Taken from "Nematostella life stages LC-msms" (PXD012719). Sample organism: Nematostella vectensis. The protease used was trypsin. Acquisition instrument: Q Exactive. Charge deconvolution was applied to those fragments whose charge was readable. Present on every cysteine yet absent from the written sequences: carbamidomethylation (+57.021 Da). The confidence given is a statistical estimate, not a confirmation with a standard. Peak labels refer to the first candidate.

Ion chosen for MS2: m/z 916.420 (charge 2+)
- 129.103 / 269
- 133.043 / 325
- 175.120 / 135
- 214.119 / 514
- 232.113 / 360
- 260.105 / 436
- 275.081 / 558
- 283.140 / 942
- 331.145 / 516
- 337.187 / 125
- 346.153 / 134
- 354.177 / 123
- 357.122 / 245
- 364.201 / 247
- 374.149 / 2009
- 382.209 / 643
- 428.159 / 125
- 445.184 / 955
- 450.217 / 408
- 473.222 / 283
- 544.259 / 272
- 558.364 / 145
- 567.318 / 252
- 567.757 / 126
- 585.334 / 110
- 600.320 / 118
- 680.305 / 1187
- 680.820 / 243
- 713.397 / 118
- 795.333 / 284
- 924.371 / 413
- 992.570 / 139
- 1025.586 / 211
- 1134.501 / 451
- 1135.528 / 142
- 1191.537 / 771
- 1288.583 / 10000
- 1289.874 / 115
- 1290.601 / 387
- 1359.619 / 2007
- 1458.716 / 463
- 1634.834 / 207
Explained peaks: immonium C(cam) 133.04 | y1 175.12 | b2 214.12 | internal CV-CO 232.11 | internal CV 260.11 | internal NC 275.08 | internal CVA 331.15 | a3 346.15 | b3-NH3 357.12 | b3 374.15 | internal NCVA 445.18 | y4 450.22 | b4 473.22 | b5 544.26 | y10^2 567.76 | y6 680.31 | y7 795.33 | y8 924.37 | y10 1134.50 | b11-NH3 1135.53 | y11 1191.54 | y12 1288.58 | y13 1359.62 | y14 1458.72
Candidate peptides:
1) VNCVAPGPIEDTEGMSR	0.99
Molecular formula: C74H122N22O28S2
Calculated mass: 1830.8240 Da
Share of listed intensity explained: 84%
Bonds covered: 11 of 16
Precursor neutral mass: 1830.825 Da
Residues whose order the peaks leave open: V1-N2, P8-I9, T12-E13, G14-S16